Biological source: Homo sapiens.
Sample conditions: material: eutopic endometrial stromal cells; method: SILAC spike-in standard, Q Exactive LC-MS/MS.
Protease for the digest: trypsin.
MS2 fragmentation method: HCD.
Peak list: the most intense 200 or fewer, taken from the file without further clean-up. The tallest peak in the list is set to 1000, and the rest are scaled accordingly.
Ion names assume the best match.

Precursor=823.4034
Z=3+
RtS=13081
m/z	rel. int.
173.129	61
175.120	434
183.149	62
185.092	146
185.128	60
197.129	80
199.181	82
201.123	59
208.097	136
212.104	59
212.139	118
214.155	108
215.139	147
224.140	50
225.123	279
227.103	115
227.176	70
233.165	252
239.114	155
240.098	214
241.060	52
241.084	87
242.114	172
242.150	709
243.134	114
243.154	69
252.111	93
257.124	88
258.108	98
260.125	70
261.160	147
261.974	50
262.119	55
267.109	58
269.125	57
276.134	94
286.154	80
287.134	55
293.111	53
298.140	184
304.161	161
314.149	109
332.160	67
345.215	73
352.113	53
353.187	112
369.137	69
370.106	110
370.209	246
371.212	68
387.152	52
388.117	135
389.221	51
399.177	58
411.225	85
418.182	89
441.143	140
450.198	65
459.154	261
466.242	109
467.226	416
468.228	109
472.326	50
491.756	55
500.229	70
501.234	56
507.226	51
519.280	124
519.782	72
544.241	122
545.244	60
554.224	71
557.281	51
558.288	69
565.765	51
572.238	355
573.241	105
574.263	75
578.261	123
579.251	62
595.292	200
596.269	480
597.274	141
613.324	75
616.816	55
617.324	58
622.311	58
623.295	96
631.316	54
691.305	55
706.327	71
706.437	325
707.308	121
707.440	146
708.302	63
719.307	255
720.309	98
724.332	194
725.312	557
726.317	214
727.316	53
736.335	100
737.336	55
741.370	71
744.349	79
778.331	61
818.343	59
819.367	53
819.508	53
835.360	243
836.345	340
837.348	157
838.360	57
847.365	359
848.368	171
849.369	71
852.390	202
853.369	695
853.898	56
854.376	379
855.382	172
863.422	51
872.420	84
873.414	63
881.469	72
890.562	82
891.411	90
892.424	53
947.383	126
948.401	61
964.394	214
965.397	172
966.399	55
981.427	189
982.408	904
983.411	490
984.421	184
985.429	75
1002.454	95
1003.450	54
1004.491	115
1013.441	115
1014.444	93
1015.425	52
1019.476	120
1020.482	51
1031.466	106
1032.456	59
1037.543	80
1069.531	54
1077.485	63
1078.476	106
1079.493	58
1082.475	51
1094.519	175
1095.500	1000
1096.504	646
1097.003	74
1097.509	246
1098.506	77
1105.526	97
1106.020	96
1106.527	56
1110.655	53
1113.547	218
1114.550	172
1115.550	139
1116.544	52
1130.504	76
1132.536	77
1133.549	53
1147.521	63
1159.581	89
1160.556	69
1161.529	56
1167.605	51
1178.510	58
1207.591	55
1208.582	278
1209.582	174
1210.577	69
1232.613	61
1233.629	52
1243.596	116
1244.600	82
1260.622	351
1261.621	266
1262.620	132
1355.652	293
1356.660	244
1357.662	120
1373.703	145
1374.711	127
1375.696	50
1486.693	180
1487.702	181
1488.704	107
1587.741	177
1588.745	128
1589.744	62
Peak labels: y1+ at 175.12, internal-IL-CO at 199.18, a2+ at 214.16, internal-LE-CO at 215.14, b2-H2O+ at 224.14, b2-NH3+ at 225.12, internal-IL at 227.18, internal-LF-CO at 233.17, internal-HT at 239.11, internal-EQ-H2O at 240.10, b2+ at 242.15, internal-LE at 243.13, b2+ 13C at 243.15, internal-NH at 252.11, internal-QQ at 257.12, internal-EQ at 258.11, internal-LF at 261.16, internal-FN at 262.12, y2-NH3+ at 287.13, y2+ at 304.16, b3-NH3+ at 353.19, b3+ at 370.21, b3+ 13C at 371.21, internal-EQE at 387.15, internal-QLF at 389.22, internal-FNH at 399.18, y6-H2O++ at 418.18, y3-NH3+ at 450.20, y3+ at 467.23, y3+ 13C at 468.23, b8++ at 491.76, internal-FNHT at 500.23, b9++ at 557.28, y4-H2O+ at 578.26, y4+ at 596.27, y4+ 13C at 597.27, y5-H2O+ at 707.31, y5+ at 725.31, y5+ 13C at 726.32, y5+ 13C2 at 727.32, y6-H2O+ at 835.36, y6-NH3+ at 836.35, y6-NH3+ 13C at 837.35, y6+ at 853.37, y13-H2O++ at 853.90, y6+ 13C at 854.38, y6+ 13C2 at 855.38, b7+ at 881.47, y7+ at 982.41, y7+ 13C at 983.41, y7+ 13C2 at 984.42, y7+ 13C3 at 985.43, y8-H2O+ at 1077.49, y8-NH3+ at 1078.48, y8+ at 1095.50, y8+ 13C at 1096.50, y8+ 13C2 at 1097.51, y8+ 13C3 at 1098.51, y17-NH3++ at 1105.53, y17-NH3++ 13C at 1106.02, y17-NH3++ 13C2 at 1106.53, b9+ at 1113.55, b9+ 13C at 1114.55, b9+ 13C2 at 1115.55, b9+ 13C3 at 1116.54, y9+ at 1208.58, y9+ 13C at 1209.58, y9+ 13C2 at 1210.58, b10-NH3+ at 1243.60, b10-NH3+ 13C at 1244.60, b10+ at 1260.62, b10+ 13C at 1261.62, b10+ 13C2 at 1262.62, y10+ at 1355.65, y10+ 13C at 1356.66, y10+ 13C2 at 1357.66, b11+ at 1373.70, b11+ 13C at 1374.71, y11+ at 1486.69, y11+ 13C at 1487.70, y11+ 13C2 at 1488.70, y12+ at 1587.74, y12+ 13C at 1588.75, y12+ 13C2 at 1589.74
Shortlist:
  LQQLFNHTMFILEQEEYQ[Deamidated]R (high)
Calculated monoisotopic mass: 2467.1842 Da
Error: +1.7 ppm